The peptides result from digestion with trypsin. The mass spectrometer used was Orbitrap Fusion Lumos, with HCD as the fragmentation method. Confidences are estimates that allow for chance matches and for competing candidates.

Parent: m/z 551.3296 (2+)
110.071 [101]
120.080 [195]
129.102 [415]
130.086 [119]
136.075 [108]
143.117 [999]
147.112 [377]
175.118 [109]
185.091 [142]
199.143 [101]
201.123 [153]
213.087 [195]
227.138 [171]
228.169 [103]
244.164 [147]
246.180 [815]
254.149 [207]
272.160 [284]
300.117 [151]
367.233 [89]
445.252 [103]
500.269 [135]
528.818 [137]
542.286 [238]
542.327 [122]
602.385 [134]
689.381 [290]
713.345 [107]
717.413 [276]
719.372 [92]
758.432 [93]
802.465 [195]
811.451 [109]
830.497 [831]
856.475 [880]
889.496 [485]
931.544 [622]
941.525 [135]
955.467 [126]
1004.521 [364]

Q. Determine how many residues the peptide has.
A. The peptide is 9 residues long.

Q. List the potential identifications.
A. [+57.0215]-LTLDKLDVK
Certainty: fairly confident, 85%

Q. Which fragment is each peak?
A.
mz,ion
129.102,y1-H2O
130.086,y1-NH3
143.117,a1
147.112,y1
228.169,y2-H2O
244.164,a2
246.180,y2
254.149,b2-H2O
272.160,b2
367.233,b3-H2O
500.269,b4
542.327,precursor-H2O(2+)
602.385,y5
717.413,y6
830.497,y7
856.475,b7
931.544,y8